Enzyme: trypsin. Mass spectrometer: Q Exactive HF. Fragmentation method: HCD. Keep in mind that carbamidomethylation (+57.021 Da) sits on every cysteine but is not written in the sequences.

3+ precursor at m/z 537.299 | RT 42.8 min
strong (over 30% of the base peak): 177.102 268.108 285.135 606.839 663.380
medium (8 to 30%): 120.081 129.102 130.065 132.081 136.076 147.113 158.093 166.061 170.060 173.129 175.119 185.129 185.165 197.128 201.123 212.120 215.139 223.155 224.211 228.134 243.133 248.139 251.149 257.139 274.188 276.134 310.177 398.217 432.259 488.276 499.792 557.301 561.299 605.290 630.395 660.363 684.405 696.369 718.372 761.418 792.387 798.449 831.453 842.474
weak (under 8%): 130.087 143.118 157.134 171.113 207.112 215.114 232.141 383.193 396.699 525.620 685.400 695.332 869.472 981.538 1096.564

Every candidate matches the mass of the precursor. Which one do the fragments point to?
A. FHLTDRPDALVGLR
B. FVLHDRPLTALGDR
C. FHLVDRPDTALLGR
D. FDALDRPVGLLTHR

C, sequence FHLVDRPDTALLGR.

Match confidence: 99%
Peak assignments:
ion	m/z
y(1)	175.119
y(2)	232.141
y(6)	630.395
y(8)	842.474
y(9)²⁺	499.792
y(10)²⁺	557.301
y(11)²⁺	606.839
y(12)²⁺	663.380
y(13)³⁺	488.276
b(2)	285.135
b(3)	398.217
y(1)-NH3	158.093
y(2)-NH3	215.114
a(2)	257.139
imm F	120.081